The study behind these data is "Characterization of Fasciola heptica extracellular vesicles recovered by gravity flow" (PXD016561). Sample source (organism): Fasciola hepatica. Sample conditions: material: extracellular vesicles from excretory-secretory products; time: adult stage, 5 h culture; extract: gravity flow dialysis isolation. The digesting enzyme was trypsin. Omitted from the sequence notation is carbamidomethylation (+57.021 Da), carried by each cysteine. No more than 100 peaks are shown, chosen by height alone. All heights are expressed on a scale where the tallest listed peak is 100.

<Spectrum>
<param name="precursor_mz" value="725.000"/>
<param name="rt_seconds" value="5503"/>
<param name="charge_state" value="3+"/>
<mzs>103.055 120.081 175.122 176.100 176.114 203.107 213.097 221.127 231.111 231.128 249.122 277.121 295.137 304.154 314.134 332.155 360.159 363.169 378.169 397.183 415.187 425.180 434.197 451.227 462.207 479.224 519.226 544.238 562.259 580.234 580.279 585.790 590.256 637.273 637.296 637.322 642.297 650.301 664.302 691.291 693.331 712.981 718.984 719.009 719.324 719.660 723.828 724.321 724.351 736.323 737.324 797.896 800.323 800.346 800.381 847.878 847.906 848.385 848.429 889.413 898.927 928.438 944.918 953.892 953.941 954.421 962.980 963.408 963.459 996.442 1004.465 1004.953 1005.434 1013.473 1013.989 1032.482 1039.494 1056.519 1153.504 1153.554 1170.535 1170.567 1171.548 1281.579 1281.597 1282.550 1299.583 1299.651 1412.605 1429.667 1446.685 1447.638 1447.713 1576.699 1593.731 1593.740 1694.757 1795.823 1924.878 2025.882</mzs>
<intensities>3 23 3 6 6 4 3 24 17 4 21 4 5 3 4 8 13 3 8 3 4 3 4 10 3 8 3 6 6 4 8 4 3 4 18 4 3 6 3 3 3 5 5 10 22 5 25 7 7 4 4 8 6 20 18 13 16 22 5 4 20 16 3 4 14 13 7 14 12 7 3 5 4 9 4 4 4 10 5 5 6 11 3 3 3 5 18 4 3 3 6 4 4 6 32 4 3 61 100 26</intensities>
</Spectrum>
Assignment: FTETTFFENQKYGEFER, probability 0.99
Mods: none | Bond coverage: 15 of 16 | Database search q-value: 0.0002 | Protein: Tetraspanin-1 (D915_004124, A0A4E0RTX9) | Observed mass: 2171.978 Da | Stretches of unproven order: F15-E16
Annotation: 175.122 -> y1; 451.227 -> y3; 580.279 -> y4; 637.296 -> y5; 800.346 -> y6; 928.438 -> y7; 1056.519 -> y8; 1170.567 -> y9; 585.790 -> y9++; 1299.583 -> y10; 650.301 -> y10++; 1446.685 -> y11; 1593.740 -> y12; 1694.757 -> y13; 847.906 -> y13++; 1795.823 -> y14; 1924.878 -> y15; 642.297 -> y15+++; 2025.882 -> y16; 1013.473 -> y16++; 249.122 -> b2; 378.169 -> b3; 479.224 -> b4; 1593.731 -> b13; 434.197 -> y3-NH3; 1039.494 -> y8-NH3; 1153.554 -> y9-NH3; 1281.579 -> y10-H2O; 1282.550 -> y10-NH3; 1429.667 -> y11-NH3; 889.413 -> y14-H2O++; 953.941 -> y15-H2O++; 954.421 -> y15-NH3++; 1004.465 -> y16-H2O++; 1004.953 -> y16-NH3++; 231.111 -> b2-H2O; 360.159 -> b3-H2O; 562.259 -> b5-H2O; 1576.699 -> b13-NH3; 221.127 -> a2; 719.009 -> p-H2O+++; 719.324 -> p-NH3+++; 277.121 -> internal-FE; 120.081 -> immonium F; 719.660 -> p-NH3+++ isotope